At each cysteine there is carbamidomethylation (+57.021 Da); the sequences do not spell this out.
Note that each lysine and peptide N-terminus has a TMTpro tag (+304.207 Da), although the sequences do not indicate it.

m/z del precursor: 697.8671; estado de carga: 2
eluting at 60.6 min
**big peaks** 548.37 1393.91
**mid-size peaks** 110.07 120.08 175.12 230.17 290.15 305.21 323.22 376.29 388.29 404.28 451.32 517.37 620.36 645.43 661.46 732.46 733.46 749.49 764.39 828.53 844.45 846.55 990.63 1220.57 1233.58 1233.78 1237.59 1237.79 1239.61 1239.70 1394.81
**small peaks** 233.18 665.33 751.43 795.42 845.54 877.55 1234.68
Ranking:
#1 MDNVLIDDR | good, 90%
Modifications: only the fixed ones
Precursor mass error: +0.0 ppm
Explained intensity: 14%
Source protein: Peptidyl-prolyl cis-trans isomerase (Ppil4, D4AEG3)
Protein positions: 301-309
Species: Rattus norvegicus
Labelled peaks: 175.12 y1 +R, 290.15 y2 +D, 844.45 y7, 665.33 b3 +MDN, 764.39 b4 +V, 305.21 tag ion
Probably mixed in: VIQSLPK/2 at m/z 696.96, with 451.32 y1, 517.37 b2, 548.37 y2, 645.43 b3, 661.46 y3, 732.46 b4, 845.54 b5

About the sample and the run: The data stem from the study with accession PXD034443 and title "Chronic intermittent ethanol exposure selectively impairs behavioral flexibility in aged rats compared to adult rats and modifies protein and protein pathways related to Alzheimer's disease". The sample was obtained from Rattus norvegicus. Sample conditions: material: hippocampus; time: young adult (8 weeks old at start); tmt mix: ethanol gavage and water gavage rats; fraction: 16. The enzyme used for digestion was trypsin. Recorded on Q Exactive HF.